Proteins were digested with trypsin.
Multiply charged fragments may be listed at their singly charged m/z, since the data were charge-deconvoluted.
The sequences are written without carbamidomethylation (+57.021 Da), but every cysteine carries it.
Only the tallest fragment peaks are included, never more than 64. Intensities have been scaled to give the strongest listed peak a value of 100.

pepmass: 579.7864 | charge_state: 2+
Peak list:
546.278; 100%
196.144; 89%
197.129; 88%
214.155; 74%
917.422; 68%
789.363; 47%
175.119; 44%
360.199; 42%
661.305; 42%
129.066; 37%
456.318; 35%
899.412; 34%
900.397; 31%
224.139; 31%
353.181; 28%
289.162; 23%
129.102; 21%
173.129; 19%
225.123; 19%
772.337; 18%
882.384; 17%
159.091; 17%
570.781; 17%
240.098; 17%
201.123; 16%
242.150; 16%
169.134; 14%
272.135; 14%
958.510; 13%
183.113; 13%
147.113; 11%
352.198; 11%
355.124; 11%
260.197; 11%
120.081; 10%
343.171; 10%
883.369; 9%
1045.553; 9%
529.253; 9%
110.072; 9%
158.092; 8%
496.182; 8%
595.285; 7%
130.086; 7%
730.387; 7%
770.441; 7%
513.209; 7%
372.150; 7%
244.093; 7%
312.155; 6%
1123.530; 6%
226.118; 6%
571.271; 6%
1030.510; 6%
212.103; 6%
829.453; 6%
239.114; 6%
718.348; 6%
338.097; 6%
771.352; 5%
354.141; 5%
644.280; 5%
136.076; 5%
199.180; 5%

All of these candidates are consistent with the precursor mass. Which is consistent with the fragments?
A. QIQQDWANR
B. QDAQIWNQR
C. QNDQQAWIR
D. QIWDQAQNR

A. Matched b and y ions per candidate: 9 for A, 3 for B, 2 for C and 5 for D.

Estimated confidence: 0.99
Fragment matches: 158.092 = y1-NH3, 159.091 = immonium W, 175.119 = y1, 214.155 = a2, 224.139 = b2-H2O, 225.123 = b2-NH3, 242.150 = b2, 244.093 = int. QD, 272.135 = y2-NH3, 289.162 = y2, 343.171 = y3-NH3, 352.198 = b3-H2O, 353.181 = b3-NH3, 360.199 = y3, 372.150 = int. QQD, 529.253 = y4-NH3, 546.278 = y4, 570.781 = prec-H2O++, 571.271 = prec-NH3++, 595.285 = b5-H2O, 644.280 = y5-NH3, 661.305 = y5, 771.352 = y6-H2O, 772.337 = y6-NH3, 789.363 = y6, 899.412 = y7-H2O, 900.397 = y7-NH3, 917.422 = y7, 1030.510 = y8